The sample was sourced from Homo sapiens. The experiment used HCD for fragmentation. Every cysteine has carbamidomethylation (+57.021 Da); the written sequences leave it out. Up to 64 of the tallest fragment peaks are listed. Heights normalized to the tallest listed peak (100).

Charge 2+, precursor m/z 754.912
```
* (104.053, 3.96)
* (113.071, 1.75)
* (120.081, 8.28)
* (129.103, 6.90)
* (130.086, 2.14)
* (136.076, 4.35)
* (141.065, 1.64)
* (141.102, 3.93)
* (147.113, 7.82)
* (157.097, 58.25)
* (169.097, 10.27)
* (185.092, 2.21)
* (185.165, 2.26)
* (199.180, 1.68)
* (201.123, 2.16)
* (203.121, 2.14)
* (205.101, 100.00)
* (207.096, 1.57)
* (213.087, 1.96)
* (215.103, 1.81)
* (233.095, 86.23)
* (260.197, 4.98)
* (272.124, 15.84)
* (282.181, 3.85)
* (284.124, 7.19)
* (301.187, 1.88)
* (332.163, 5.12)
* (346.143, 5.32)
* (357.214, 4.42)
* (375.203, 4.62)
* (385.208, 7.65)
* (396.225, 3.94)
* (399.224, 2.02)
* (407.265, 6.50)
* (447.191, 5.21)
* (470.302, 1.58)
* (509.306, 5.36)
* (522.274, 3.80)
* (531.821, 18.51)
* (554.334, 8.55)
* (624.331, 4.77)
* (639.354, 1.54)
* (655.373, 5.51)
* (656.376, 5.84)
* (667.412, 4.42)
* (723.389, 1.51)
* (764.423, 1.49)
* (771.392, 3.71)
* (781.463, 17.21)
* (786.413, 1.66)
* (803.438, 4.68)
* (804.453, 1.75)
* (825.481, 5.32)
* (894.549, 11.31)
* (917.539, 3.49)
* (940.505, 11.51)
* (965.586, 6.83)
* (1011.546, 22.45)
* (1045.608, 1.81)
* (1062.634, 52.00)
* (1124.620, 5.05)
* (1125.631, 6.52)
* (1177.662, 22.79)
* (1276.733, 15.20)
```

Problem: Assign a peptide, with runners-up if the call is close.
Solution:
1. TMVDPAINLFFLK 99%

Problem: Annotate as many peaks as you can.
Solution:
104.053  imm M
120.081  imm F
129.103  y1-H2O
130.086  y1-NH3
141.102  internal PA-CO
147.113  y1
169.097  internal PA
185.092  internal DP-CO
205.101  a2
213.087  internal DP
215.103  internal VD
233.095  b2
260.197  y2
282.181  internal PAI
284.124  internal DPA
332.163  b3
346.143  internal MVD
375.203  internal NLF
396.225  internal PAIN
407.265  y3
447.191  b4
509.306  internal PAINL
522.274  internal NLFF
531.821  y9++
554.334  y4
656.376  internal PAINLF
667.412  y5
781.463  y6
894.549  y7
965.586  y8
1045.608  y9-NH3
1062.634  y9
1177.662  y10
1276.733  y11

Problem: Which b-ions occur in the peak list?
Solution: b2, b3 and b4.

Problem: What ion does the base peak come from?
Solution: m/z 205.101 is due to a2, that is, the first 2 residues (TM), charge 1+, minus CO.

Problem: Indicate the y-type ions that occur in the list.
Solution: y1, y2, y3, y4, y5, y6, y7, y8, y9, y10 and y11.